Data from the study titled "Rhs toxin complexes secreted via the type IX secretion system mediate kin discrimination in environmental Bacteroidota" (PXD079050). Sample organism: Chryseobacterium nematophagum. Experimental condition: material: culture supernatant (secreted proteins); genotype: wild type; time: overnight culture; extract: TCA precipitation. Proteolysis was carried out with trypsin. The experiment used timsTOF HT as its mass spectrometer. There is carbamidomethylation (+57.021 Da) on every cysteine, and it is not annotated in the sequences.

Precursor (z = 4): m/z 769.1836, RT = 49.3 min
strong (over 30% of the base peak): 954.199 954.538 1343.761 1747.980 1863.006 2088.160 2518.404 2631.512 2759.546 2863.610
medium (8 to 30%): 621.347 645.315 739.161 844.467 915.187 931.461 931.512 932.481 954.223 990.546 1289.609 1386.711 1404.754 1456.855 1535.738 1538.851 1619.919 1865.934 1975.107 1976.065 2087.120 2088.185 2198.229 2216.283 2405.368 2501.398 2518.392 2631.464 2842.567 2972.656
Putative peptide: NVTQINTSKLINGAYIGILKSNDQTIVR, fairly high, 90%
Mods: none
Elemental formula: C134H229N39O43
Calculated mass: 3072.6931 Da
Precursor mass error: +3.9 ppm
Cleavages seen: 13 of 27
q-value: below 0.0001
Protein match: T9SS C-terminal target domain-containing protein (D1632_10965, A0A3M7LF37)
Location: 360-387
Species: Chryseobacterium nematophagum
Order taken from the database: N1-V2, N6-S8, G13-A14, G17-K20, S21-R28
Peak annotations: {"y8": 932.481, "y12": 1343.761, "y13": 1456.855, "y14": 1619.919, "y16": 1747.980, "y17^2": 931.512, "y17^3": 621.347, "y18": 1975.107, "y19": 2088.185, "y20": 2216.283, "y23": 2518.404, "y24": 2631.464, "y25": 2759.546, "y26^3": 954.199, "y23-NH3": 2501.398, "y26-H2O": 2842.567, "y26^3 13C": 954.538}